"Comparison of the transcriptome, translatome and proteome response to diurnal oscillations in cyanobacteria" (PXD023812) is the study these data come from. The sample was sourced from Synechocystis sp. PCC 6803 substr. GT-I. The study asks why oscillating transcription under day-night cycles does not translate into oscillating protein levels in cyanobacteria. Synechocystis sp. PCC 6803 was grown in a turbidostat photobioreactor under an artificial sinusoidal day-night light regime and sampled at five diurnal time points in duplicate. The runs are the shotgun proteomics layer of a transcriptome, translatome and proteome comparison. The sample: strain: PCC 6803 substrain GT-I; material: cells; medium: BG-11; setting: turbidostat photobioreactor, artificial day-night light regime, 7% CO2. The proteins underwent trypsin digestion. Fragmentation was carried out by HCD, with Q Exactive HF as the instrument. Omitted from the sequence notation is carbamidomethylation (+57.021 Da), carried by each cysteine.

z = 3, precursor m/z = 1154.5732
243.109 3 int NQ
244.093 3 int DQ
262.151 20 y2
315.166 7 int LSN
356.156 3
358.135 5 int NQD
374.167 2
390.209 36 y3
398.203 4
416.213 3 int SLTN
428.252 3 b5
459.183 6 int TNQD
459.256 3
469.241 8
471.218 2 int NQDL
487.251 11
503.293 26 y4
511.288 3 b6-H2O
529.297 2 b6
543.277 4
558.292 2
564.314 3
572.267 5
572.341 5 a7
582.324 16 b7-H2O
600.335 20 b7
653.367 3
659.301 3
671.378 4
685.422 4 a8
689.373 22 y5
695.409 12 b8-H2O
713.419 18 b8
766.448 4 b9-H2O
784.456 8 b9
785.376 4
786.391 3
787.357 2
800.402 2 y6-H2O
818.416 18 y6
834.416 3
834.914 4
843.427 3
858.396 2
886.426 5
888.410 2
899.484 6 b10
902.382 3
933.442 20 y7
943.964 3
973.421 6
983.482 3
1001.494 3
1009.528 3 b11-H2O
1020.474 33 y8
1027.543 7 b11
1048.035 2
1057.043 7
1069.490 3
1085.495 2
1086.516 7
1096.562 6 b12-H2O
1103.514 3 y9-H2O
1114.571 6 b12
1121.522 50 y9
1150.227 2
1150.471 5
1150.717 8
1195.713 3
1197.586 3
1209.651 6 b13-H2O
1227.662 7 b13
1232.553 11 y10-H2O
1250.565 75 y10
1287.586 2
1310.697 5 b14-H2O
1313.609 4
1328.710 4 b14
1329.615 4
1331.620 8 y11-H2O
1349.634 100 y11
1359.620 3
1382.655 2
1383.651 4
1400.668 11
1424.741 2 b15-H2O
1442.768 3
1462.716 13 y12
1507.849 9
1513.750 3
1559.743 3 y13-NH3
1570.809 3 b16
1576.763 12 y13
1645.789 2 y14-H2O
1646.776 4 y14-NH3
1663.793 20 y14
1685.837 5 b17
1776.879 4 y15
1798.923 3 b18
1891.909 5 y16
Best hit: IIGSGTAIADQSLTNQDLSNIVETSDEWIQSR, almost certain
Mods: none | Elemental formula: C146H237N41O56 | Matched intensity: 78% | Order not fixed by the main ion series: I1-G5, N15-Q16, S31-R32